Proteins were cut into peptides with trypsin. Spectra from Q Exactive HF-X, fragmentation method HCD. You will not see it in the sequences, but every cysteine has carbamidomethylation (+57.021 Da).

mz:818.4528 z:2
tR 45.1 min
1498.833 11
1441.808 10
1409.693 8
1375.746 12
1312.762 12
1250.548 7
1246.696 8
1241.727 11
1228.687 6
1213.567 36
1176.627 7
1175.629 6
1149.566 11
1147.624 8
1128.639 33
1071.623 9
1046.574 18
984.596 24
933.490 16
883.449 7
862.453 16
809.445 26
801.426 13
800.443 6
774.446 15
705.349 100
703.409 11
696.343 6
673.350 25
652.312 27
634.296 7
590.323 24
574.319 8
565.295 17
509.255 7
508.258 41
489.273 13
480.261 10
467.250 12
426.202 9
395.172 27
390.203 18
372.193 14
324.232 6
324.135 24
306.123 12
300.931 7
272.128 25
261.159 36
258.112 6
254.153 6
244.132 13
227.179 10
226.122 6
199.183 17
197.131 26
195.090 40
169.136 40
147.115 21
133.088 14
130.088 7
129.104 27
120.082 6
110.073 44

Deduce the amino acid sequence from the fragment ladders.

Precursor neutral mass is 1634.891 Da (m/z 818.4528, charge state 2+).

The y ions, taken from the C-terminus, build up from water plus a proton (19.018):
y1 147.115: +128.097 = K
y2 261.159: +114.044 = N
y3 390.203: +129.044 = E
y4 489.273: +99.070 = V
y5 590.323: +101.050 = T
y6 703.409: +113.086 = L/I
y7 774.446: +71.037 = A
y(n) 1071.623: +297.177 = an unread stretch
y(n) 1128.639: +57.016 = G
y(n) 1241.727: +113.088 = L/I
y(n) 1312.762: +71.035 = A
y(n) 1441.808: +129.046 = E
y(n) 1498.833: +57.025 = G
Whole peptide (MH+) minus the last y ion: 137.07 = H

b ladder, read from the N-terminal end, beginning with a proton (1.007):
b2 195.090: +194.083 = possibly G + H
b3 324.135: +129.045 = E
b4 395.172: +71.037 = A
b5 508.258: +113.086 = L/I
b7 652.312: +144.054 = possibly G + S
b9 862.453: +210.141 = possibly L/I + P
b10 933.490: +71.037 = A
b11 1046.574: +113.084 = L/I
b12 1147.624: +101.050 = T
b13 1246.696: +99.072 = V
b14 1375.746: +129.050 = E
Going from the last b ion to the whole peptide (MH+ minus water): 242.14 = possibly E + L/I, or K + N

Between the cleavages of b 652.312 and y 1071.623, by the precursor mass: 87.03 = S

Putting the steps together: HGEALGS[210.141 Da]ALTVENK. This is not a full sequence. L = Leu or Ile.

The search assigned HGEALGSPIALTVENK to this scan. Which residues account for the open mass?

210.141: PI, 210.137 by calculation
The peptide's calculated mass is 1634.863 Da.

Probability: 0.99
Assigned peaks: immonium H 110.07, b5 508.26, b2 195.09, y2 261.16, y11 1128.64, b7 652.31, b4 395.17, y1-18 129.10, precursor-18^2+ 809.45, b3 324.14, y5 590.32, y1 147.12, b11 1046.57, y3 390.20, b9 862.45, b10 933.49, y7 774.45, y3-18 372.19, y2-17 244.13, y4 489.27, b10^2+ 467.25, b3-18 306.12, b14 1375.75, y13 1312.76, y12 1241.73, y6 703.41, y15 1498.83, a5 480.26, y14 1441.81, y10 1071.62, b13 1246.70, b12 1147.62, b12^2+ 574.32, y1-17 130.09, internal-GEA 258.11, b13-18 1228.69